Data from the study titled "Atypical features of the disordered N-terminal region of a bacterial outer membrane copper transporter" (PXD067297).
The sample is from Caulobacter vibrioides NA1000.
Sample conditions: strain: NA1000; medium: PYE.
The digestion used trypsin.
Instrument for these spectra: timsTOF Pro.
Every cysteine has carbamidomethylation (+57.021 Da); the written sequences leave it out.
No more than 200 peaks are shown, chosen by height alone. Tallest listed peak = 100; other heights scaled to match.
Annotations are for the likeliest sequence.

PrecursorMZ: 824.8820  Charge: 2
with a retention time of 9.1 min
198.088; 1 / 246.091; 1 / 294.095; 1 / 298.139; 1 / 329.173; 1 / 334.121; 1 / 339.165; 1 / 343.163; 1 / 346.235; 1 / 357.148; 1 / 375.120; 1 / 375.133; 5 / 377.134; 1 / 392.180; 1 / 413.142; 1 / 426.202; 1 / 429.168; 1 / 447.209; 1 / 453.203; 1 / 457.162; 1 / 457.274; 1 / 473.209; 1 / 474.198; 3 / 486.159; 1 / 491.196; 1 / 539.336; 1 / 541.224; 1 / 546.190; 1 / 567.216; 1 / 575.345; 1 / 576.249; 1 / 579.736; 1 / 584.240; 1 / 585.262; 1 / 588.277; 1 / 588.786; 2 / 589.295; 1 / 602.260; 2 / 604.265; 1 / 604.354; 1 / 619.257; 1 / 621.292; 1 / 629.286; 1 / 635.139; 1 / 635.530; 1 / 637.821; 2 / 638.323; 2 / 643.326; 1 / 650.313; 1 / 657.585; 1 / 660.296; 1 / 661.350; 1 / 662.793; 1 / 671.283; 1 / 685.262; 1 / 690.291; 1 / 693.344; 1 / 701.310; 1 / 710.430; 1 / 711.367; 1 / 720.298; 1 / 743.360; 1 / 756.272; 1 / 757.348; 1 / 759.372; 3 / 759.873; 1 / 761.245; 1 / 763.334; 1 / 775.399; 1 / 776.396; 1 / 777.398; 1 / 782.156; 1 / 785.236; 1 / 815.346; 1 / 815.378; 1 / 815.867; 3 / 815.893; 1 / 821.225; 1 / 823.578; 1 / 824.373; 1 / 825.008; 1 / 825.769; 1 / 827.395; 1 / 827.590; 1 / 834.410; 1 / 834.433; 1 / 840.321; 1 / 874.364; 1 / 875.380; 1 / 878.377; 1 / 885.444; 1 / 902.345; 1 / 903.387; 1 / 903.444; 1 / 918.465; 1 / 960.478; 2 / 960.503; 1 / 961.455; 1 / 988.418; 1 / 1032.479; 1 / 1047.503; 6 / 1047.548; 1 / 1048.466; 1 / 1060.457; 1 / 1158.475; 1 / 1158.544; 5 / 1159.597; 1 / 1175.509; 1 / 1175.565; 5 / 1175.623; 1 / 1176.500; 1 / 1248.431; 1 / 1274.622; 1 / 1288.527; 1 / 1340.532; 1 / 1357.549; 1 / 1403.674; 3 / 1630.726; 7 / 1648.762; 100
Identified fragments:
246.091 b2
343.163 int. NEV
375.133 b3
457.274 y4-18
474.198 b4
602.260 b5
637.821 y12^2+
638.323 y12^2+ 13C
661.350 y6
671.283 b6-18
693.344 y13-18^2+
759.372 y14^2+
759.873 y14^2+ 13C
775.399 y7
776.396 y7 13C
777.398 y7 13C2
874.364 b8
885.444 y8-18
903.444 y8
960.478 y9
988.418 b9
1047.503 y10
1158.544 y11-17
1175.565 y11
1274.622 y12
1403.674 y13
1648.762 precursor
Best hit: MNEVQSGQNGEEAKK
Confidence: 90%
PTMs: none
Elemental formula: C65H109N21O27S
Calculated mass: 1647.7522 Da
Explained intensity: 72%
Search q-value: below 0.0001
Protein match: Thiol:disulfide interchange protein tlpA (CCNA_02293, A0A0H3CAB2)
Species: Caulobacter vibrioides
Measured neutral mass: 1647.749 Da